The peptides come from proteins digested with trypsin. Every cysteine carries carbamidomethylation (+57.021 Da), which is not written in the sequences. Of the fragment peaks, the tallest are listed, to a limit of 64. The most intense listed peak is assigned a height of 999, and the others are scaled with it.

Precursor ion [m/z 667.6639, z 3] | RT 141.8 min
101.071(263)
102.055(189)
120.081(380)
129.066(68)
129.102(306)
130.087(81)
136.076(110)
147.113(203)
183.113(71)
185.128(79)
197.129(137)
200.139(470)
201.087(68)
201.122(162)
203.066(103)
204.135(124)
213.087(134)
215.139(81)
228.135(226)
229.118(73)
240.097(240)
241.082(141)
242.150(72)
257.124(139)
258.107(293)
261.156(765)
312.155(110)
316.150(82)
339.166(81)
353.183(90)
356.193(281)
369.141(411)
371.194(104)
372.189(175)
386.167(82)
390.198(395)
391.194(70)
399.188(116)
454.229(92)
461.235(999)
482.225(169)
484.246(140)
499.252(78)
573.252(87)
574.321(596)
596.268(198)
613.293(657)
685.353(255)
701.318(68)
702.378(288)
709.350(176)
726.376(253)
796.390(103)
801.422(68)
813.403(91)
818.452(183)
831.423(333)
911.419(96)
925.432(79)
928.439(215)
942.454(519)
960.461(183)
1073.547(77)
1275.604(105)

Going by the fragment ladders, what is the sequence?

The precursor sits at m/z 667.6639 with charge 3+, so the neutral mass is 1999.970 Da.

Take water plus a proton (19.018) as the start and read the y series from the C-terminus:
y1 147.113: +128.095 = K
y2 204.135: +57.022 = G
y3 261.156: +57.021 = G
y4 390.198: +129.042 = E
y5 461.235: +71.037 = A
y6 574.321: +113.086 = L/I
y7 702.378: +128.057 = Q
y8 831.423: +129.045 = E
y9 960.461: +129.038 = perhaps E
y10 1073.547: +113.086 = L/I
y12 1275.604: +202.057 = maybe D + S; order not shown
How far from the last y ion to MH+? 725.37 = residues not identified by this step

The b series goes from the N-terminus, and its starting value is a proton (1.007):
b2 228.135: +227.128 = maybe A + R, or L/I + N, or Q + V; order not shown
b3 356.193: +128.058 = Q
b4 484.246: +128.053 = Q
b5 613.293: +129.047 = E
b6 726.376: +113.083 = L/I
b7 813.403: +87.027 = S
b8 928.439: +115.036 = D

So far the sequence reads {227.128}QQELSDL{129.038}EQLAEGGK, with masses in place of the unread parts. Mass does not tell L from I, so L stands for either.

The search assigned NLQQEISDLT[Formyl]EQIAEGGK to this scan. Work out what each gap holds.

Gap 227.128 -> NL (227.127)
Gap 129.038 -> T[Formyl] (129.043)
Whole peptide: calculated 1999.970 Da, measured 1999.970.

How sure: highly likely, 90%
Annotation: 101.071 = Q immonium, 102.055 = E immonium, 129.102 = y1-H2O, 130.087 = y1-NH3, 147.113 = y1, 183.113 = int. IS-H2O, 185.128 = int. IA, 200.139 = a2, 201.087 = int. AE, 201.122 = int. IS, 203.066 = int. SD, 204.135 = y2, 228.135 = b2, 229.118 = int. DL, 240.097 = int. QE-H2O, 242.150 = int. LQ, 257.124 = int. QQ, 258.107 = int. QE, 261.156 = y3, 316.150 = int. ISD, 339.166 = b3-NH3, 353.183 = int. QEI-H2O, 356.193 = b3, 371.194 = int. QEI, 372.189 = y4-H2O, 386.167 = int. QQE, 390.198 = y4, 461.235 = y5, 484.246 = b4, 499.252 = int. LQQE, 574.321 = y6, 596.268 = b5-NH3, 613.293 = b5, 685.353 = y7-NH3, 702.378 = y7, 709.350 = b6-NH3, 726.376 = b6, 796.390 = b7-NH3, 813.403 = b7, 831.423 = y8, 911.419 = b8-NH3, 928.439 = b8, 942.454 = y9-H2O, 960.461 = y9, 1073.547 = y10, 1275.604 = y12